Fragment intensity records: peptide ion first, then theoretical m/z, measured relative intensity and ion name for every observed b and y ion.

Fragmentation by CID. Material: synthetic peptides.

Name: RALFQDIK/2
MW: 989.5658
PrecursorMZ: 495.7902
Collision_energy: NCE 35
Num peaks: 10
147.113 4 y_1
260.197 45 y_2
341.230 2 b_3
375.224 2 y_3
417.740 1 y_7^2
422.737 1 b_7^2
488.298 3 b_4
616.357 3 b_5
731.383 100 b_6
844.468 14 b_7

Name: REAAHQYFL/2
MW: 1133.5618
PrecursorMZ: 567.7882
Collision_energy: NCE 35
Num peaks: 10
279.170 7 y_2
283.146 4 b_5^2
347.175 31 b_6^2
428.707 78 b_7^2
442.234 3 y_3
489.738 8 y_8^2
502.241 100 b_8^2
693.343 20 b_6
707.351 2 y_5
856.406 11 b_7

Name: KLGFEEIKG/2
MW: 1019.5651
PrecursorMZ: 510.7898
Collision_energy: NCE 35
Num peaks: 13
204.134 16 y_2
242.186 18 b_2
299.208 2 b_3
317.218 46 y_3
446.276 14 b_4
446.742 4 y_8^2
473.274 6 b_8^2
575.319 13 b_5
704.361 56 b_6
722.372 4 y_6
779.393 46 y_7
817.445 100 b_7
892.477 46 y_8

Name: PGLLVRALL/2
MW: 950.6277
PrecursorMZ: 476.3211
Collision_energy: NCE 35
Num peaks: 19
155.081 21 b_2
245.186 3 y_2
268.166 59 b_3
316.223 3 y_3
318.713 31 b_6^2
342.742 1 y_6^2
354.232 57 b_7^2
381.250 44 b_4
399.284 12 y_7^2
410.774 100 b_8^2
427.795 3 y_8^2
472.324 17 y_4
571.393 92 y_5
636.419 10 b_6
684.477 74 y_6
707.456 27 b_7
797.561 34 y_7
820.540 26 b_8
854.582 31 y_8

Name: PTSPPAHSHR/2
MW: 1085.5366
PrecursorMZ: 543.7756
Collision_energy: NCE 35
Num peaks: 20
175.119 5 y_1
199.108 5 b_2
286.140 12 b_3
312.178 3 y_2
352.683 6 y_6^2
383.193 3 b_4
399.210 17 y_3
401.209 99 y_7^2
444.725 100 y_8^2
456.720 1 b_9^2
480.245 4 b_5
495.249 21 y_9^2
536.269 9 y_4
607.306 8 y_5
688.341 9 b_7
704.359 22 y_6
775.373 1 b_8
801.411 61 y_7
888.443 27 y_8
912.432 5 b_9

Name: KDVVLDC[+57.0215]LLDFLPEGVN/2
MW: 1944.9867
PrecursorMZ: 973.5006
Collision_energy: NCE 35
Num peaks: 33
289.151 2 y_3
343.198 1 b_3
418.193 2 y_4
442.266 4 b_4
472.250 3 b_8^2
515.246 52 y_5
528.792 3 b_9^2
555.350 8 b_5
628.330 13 y_6
659.839 6 b_11^2
670.377 9 b_6
716.381 2 b_12^2
764.908 4 b_13^2
775.398 10 y_7
829.429 5 b_14^2
830.408 7 b_7
857.940 10 b_15^2
890.425 18 y_8
907.474 45 b_16^2
943.492 22 b_8
1003.509 3 y_9
1056.576 16 b_9
1116.594 3 y_10
1171.603 10 b_10
1276.624 7 y_11
1318.671 14 b_11
1391.651 14 y_12
1431.755 100 b_12
1504.735 8 y_13
1528.808 1 b_13
1603.804 2 y_14
1657.851 3 b_14
1702.872 13 y_15

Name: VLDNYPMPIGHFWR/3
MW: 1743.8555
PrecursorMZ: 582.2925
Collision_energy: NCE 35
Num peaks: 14
213.160 4 b_2
328.187 2 b_3
442.230 1 b_4
456.746 4 y_7^2
522.265 1 y_8^2
570.792 28 y_9^2
605.293 6 b_5
652.324 11 y_10^2
702.347 2 y_5
709.345 12 y_11^2
766.859 100 y_12^2
815.431 1 y_6
823.401 9 y_13^2
912.484 3 y_7

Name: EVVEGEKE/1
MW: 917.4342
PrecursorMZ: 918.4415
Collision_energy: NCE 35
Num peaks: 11
276.155 15 y_2
328.187 7 b_3
405.198 7 y_3
457.229 7 b_4
462.219 79 y_4
514.251 7 b_5
591.262 74 y_5
643.293 81 b_6
690.330 77 y_6
771.388 100 b_7
789.399 46 y_7

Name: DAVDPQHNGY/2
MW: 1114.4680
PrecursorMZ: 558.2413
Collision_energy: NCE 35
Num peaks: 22
182.081 11 y_1
187.071 23 b_2
239.103 4 y_2
286.140 34 b_3
353.146 7 y_3
358.162 12 y_6^2
401.167 37 b_4
415.675 6 y_7^2
439.194 1 b_8^2
465.209 59 y_8^2
467.704 33 b_9^2
490.204 9 y_4
498.219 2 b_5
500.728 12 y_9^2
618.263 3 y_5
626.278 7 b_6
715.316 79 y_6
763.337 11 b_7
830.343 100 y_7
877.380 6 b_8
929.411 9 y_8
934.401 18 b_9

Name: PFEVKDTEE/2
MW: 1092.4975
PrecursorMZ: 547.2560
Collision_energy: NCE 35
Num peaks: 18
245.128 29 b_2
277.103 3 y_2
360.674 1 y_6^2
374.171 24 b_3
378.151 3 y_3
409.208 2 b_7^2
425.195 2 y_7^2
473.239 30 b_4
493.178 5 y_4
498.730 4 y_8^2
601.334 4 b_5
621.273 24 y_5
716.361 6 b_6
720.341 60 y_6
817.409 6 b_7
849.384 100 y_7
946.452 21 b_8
996.452 28 y_8

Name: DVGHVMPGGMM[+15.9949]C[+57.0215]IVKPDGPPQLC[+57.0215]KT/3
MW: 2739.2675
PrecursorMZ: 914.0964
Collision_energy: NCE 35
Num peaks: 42
408.191 2 y_3
409.183 13 b_4
425.697 2 b_9^2
491.218 2 b_10^2
508.251 23 b_5
521.275 1 y_4
556.774 1 y_10^2
564.735 1 b_11^2
620.821 2 y_11^2
639.292 32 b_6
644.751 4 b_12^2
670.356 2 y_12^2
701.293 6 b_13^2
736.345 2 b_7
746.387 1 y_6
750.827 4 b_14^2
793.366 2 b_8
806.913 2 y_14^2
843.439 14 y_7
850.388 2 b_9
863.401 3 b_16^2
880.431 3 y_15^2
900.461 24 y_8
920.914 8 b_17^2
949.425 1 b_18^2
974.462 3 y_17^2
997.951 2 b_19^2
1002.972 3 y_18^2
1015.488 2 y_9
1051.499 100 y_19^2
1110.507 5 b_21^2
1112.541 33 y_10
1117.019 89 y_20^2
1128.464 2 b_11
1166.553 41 y_21^2
1240.635 8 y_11
1247.064 8 b_23^2
1263.593 2 y_23^2
1288.494 2 b_12
1339.704 4 y_12
1401.578 4 b_13
1500.647 7 b_14

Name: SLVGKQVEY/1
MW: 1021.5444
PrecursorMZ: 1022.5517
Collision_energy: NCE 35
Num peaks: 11
300.192 2 b_3
357.213 5 b_4
410.192 1 y_3
485.308 18 b_5
538.251 4 y_4
613.367 48 b_6
666.346 8 y_5
712.435 72 b_7
723.367 31 y_6
822.436 22 y_7
841.478 100 b_8

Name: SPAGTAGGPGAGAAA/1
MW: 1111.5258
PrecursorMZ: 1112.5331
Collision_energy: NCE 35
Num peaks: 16
485.235 3 b_6
514.262 66 y_7
542.257 3 b_7
571.283 24 y_8
628.305 40 y_9
696.331 1 b_9
699.342 16 y_10
753.353 7 b_10
800.390 6 y_11
824.390 40 b_11
857.411 33 y_12
881.411 17 b_12
928.448 23 y_13
952.448 59 b_13
1023.485 100 b_14
1025.501 7 y_14